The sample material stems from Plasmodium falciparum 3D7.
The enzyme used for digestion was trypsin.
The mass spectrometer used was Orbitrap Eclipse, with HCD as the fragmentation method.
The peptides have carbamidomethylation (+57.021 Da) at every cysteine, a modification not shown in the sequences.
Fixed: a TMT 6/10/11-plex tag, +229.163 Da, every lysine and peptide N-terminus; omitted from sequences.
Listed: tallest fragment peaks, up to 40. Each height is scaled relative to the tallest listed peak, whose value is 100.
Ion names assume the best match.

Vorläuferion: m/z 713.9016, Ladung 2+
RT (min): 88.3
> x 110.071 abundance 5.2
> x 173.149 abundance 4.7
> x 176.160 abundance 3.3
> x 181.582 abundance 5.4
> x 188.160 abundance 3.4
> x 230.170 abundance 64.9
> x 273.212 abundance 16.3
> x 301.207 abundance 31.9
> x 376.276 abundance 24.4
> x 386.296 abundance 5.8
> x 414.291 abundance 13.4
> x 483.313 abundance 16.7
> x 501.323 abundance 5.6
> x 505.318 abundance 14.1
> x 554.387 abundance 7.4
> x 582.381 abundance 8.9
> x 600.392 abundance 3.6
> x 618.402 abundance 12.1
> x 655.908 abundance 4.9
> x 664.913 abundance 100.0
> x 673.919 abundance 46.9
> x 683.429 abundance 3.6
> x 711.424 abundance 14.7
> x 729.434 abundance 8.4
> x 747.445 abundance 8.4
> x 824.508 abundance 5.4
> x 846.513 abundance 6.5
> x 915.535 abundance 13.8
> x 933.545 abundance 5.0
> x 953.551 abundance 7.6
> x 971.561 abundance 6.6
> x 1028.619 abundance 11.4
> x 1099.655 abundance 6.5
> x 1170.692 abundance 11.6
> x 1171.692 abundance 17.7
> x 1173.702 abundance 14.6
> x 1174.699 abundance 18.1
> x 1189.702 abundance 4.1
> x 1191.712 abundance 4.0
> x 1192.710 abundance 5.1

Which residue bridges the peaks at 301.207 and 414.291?
Gap: 113.084 | Match: leucine or isoleucine (L/I) | Residue mass: 113.084

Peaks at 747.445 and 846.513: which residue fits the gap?
Between the peaks lies a gap of 99.068, matching valine (V), for which the residue mass is 99.068.

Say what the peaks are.
376.276: y1+ +K | 505.318: y2+ +E | 618.402: y3+ +I | 747.445: y4+ +E | 846.513: y5+ +V | 301.207: b1+ +A | 414.291: b2+ +I | 600.392: y3-H2O+ | 729.434: y4-H2O+ | 915.535: y6-H3PO4+ | 1028.619: y7-H3PO4+ | 483.313: b3-H3PO4+ | 582.381: b4-H3PO4+ | 711.424: b5-H3PO4+ | 824.508: b6-H3PO4+ | 953.551: b7-H3PO4+ | 273.212: a1+ | 386.296: a2+ | 664.913: prec-H3PO4++ | 230.170: whole tag

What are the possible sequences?
AIS[Phospho]VEIEK [firm, 99%]

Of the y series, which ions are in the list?
y1, y2, y3, y4 and y5.

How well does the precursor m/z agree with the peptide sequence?
The m/z should be 713.9016 in theory, so the error is 0.0 ppm.

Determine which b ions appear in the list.
b1 and b2.